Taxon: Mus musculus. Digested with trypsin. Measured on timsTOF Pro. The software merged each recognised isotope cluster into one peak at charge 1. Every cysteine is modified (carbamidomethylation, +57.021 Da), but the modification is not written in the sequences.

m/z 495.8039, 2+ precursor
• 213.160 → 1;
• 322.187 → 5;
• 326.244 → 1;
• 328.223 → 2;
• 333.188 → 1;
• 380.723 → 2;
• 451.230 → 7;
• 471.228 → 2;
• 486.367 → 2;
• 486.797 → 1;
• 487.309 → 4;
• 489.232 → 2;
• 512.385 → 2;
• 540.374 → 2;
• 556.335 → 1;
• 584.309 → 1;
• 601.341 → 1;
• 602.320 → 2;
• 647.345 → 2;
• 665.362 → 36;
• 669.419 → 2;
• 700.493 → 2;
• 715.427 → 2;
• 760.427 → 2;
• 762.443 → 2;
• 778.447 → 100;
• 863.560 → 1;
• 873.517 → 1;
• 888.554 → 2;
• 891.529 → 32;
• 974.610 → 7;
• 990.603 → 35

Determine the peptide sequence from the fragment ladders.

The uncharged mass of the precursor at m/z 495.8039 (2+) is 989.593 Da.

We read the y series from the C-terminus, starting from water plus a proton (19.018):
y2 322.187: +303.169 = a gap (could be F + R, in either order)
y3 451.230: +129.043 = E
y 665.362: +214.132 = a gap (could be L/I + T, in either order)
y 778.447: +113.085 = L/I
y 891.529: +113.082 = L/I
The last y ion falls 99.07 short of MH+, which corresponds to V

b series read N-terminus first; origin at a proton (1.007):
b2 213.160: +212.153 = a gap (could be L/I + V, in either order)
b3 326.244: +113.084 = L/I
b 540.374: +214.130 = a gap (could be L/I + T, in either order)
b 669.419: +129.045 = E
The gap from the last b ion to the whole peptide (MH+, less water) is 303.17, which corresponds to a gap (could be F + R, in either order)

So far the sequence reads VLL[214.130 Da]E[303.169 Da], with masses in place of the unread parts. L = Leu or Ile.

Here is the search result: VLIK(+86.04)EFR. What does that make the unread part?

214.130 Da is K(+86.04), whose residues add up to 214.132.
303.169 Da is FR, whose residues add up to 303.170.
Total: 989.591 Da calculated, 989.593 Da from the precursor.

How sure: 90%
Ion assignments:
- b_2, 213.160
- y_2, 322.187
- b_3, 326.244
- int IK(+86.04), 328.223
- y_4^2+, 333.188
- y_5-H2O^2+, 380.723
- y_3, 451.230
- parent-H2O^2+, 486.797
- a_4, 512.385
- b_4, 540.374
- y_4-H2O, 647.345
- y_4, 665.362
- b_5, 669.419
- y_5, 778.447
- y_6-H2O, 873.517
- y_6, 891.529
- parent, 990.603